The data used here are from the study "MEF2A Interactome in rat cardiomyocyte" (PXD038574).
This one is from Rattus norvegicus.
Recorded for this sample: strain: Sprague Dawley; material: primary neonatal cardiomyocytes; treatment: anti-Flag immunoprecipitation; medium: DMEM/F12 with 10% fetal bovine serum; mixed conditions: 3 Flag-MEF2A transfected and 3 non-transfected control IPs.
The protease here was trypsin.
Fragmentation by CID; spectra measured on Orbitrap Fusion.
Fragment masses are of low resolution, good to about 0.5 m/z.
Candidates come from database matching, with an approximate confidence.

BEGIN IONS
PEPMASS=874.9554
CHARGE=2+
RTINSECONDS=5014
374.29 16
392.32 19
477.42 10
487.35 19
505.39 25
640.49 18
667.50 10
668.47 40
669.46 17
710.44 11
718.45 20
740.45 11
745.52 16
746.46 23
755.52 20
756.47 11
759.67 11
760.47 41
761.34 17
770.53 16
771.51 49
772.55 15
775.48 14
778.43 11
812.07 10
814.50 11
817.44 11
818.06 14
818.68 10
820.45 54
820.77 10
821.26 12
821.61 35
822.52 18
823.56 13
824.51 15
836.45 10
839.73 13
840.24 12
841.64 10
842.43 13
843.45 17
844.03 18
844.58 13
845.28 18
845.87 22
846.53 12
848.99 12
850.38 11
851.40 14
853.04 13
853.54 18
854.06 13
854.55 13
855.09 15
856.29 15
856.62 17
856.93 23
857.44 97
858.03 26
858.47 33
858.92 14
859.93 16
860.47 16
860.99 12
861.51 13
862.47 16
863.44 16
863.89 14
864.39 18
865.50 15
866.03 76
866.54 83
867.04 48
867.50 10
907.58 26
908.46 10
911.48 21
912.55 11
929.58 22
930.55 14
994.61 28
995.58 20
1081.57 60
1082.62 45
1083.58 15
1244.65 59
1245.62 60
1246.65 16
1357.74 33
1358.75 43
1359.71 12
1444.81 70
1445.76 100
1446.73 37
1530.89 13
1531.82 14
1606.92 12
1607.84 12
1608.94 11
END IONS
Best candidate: [iTRAQ8plex]-SLYSSSPGGAYVTR, 0.99
PTMs: an iTRAQ 8-plex tag on the N-terminus
Matched intensity: 31%
Bond coverage: 6 of 13
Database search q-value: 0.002
Source protein: Vimentin (Vim, P31000)
Protein positions: 51-64
Measured neutral mass: 1747.896 Da
Order not shown by the fragments: P7-R14
Annotated peaks:
p-H2O++ 866.03
y_11 1081.57
y_12 1244.65
y_8 820.45
y_11 M+1 1082.62
b_3 668.47
y_13 1357.74
y_10 994.61
y_9 907.58
b_2 505.39
b_6 929.58
b_6-H2O 911.48
b_4 755.52
y_10 M+1 995.58
b_2-H2O 487.35
b_1 392.32
a_3 640.49
b_3 M+1 669.46
b_5-H2O 824.51
b_6 M+1 930.55
b_5 842.43
b_4 M+1 756.47
b_6-H2O M+1 912.55
a_5 814.50
y_9 M+1 908.46
a_2 477.42